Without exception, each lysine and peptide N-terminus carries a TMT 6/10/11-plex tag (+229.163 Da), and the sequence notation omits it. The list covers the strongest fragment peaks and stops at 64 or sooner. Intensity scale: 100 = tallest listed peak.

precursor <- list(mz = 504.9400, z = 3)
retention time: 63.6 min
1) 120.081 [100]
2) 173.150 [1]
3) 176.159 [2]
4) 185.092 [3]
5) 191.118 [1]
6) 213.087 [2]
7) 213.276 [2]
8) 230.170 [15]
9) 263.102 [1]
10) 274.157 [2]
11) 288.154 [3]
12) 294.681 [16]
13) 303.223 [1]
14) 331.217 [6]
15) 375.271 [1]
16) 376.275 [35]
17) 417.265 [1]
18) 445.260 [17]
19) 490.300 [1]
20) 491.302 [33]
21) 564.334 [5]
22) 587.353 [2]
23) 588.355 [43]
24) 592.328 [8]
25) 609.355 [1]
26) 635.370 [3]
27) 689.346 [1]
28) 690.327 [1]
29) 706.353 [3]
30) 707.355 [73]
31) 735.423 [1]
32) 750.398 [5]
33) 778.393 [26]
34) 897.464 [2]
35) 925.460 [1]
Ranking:
1. TNFDAFPDK [very high]
Modifications: only the fixed ones
Formula: C64[13C]8H107N13[15N]2O20
Theoretical neutral mass: 1511.8026 Da
Precursor mass error: -2.9 ppm
Share of listed intensity explained: 95%
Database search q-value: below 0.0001
Neutral mass: 1511.798 Da
Stretches of unproven order: none
Fragment annotation:
120.081  immonium F
185.092  internal-PD-CO
213.087  internal-PD
230.170  whole tag
263.102  internal-FD
294.681  y3++
303.223  a1
331.217  b1
376.275  y1
417.265  a2
445.260  b2
491.302  y2
564.334  a3
588.355  y3
592.328  b3
689.346  b4-H2O
690.327  b4-NH3
707.355  b4
735.423  y4
750.398  a5
778.393  b5
897.464  a6
925.460  b6

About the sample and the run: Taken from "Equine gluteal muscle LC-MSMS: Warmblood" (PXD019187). Sampled organism(s): Equus caballus. Recorded for this sample: strain: Warmblood; material: gluteus medius muscle; mixed groups: myofibrillar myopathy and control horses in one TMT10 set; extract: RIPA buffer protein extract, tryptic peptides. The protease used was trypsin. Spectra were acquired on Q Exactive HF.